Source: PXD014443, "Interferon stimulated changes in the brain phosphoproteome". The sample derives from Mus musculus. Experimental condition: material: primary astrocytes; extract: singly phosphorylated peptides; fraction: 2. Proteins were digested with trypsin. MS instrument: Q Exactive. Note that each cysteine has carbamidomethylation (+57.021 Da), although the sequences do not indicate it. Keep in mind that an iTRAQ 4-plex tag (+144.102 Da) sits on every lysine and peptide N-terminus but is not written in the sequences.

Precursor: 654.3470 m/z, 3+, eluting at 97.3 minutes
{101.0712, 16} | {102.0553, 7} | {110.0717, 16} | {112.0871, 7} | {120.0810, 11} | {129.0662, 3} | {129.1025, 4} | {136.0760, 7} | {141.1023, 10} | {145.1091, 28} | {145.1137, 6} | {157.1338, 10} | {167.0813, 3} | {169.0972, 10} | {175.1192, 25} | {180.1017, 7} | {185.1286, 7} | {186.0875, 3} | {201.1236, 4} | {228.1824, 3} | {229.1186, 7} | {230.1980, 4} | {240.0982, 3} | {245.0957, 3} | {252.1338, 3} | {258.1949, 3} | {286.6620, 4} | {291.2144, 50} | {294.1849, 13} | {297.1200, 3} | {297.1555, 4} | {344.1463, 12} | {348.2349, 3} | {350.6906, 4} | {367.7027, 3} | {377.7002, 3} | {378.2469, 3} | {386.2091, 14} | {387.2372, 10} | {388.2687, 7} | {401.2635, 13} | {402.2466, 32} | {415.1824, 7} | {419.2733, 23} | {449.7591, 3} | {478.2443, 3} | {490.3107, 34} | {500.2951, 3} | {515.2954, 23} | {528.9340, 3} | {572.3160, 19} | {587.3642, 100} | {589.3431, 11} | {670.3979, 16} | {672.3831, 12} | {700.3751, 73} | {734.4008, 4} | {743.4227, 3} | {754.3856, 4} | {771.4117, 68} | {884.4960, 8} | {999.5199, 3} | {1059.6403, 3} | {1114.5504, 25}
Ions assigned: 101.0712 [Imm-Q]; 102.0553 [Imm-E]; 141.1023 [int PA-CO]; 145.1091 [intact tag]; 157.1338 [int AI-CO]; 169.0972 [int PA]; 185.1286 [int AI]; 186.0875 [int QG]; 201.1236 [int ID-CO]; 229.1186 [int ID]; 230.1980 [a1]; 245.0957 [int M[Oxidation]P]; 258.1949 [b1]; 291.2144 [y1]; 294.1849 [y4(2+)]; 297.1555 [int PAQ]; 344.1463 [int IDD]; 367.7027 [y5(2+)]; 387.2372 [b2]; 401.2635 [y2-H2O]; 402.2466 [y2-NH3]; 415.1824 [int AIDD]; 419.2733 [y2]; 490.3107 [y3]; 515.2954 [b3]; 572.3160 [b4]; 587.3642 [y4]; 670.3979 [y5-CH4SO]; 672.3831 [a5]; 700.3751 [b5]; 734.4008 [y5]; 754.3856 [b6-NH3]; 771.4117 [b6]; 884.4960 [b7]; 999.5199 [b8]; 1114.5504 [b9]
Peptide call: LEQGQAIDDLM[Oxidation]PAQK (prob. 0.99)
PTMs: oxidation on M11; Formula: C78[13C]6H141N21[15N]2O28S; Theoretical neutral mass: 1960.0179 Da; Precursor error: +0.6 ppm; Bonds covered: 14 of 14; Species: Mus musculus; Precursor neutral mass: 1960.019 Da; Order taken from the database: none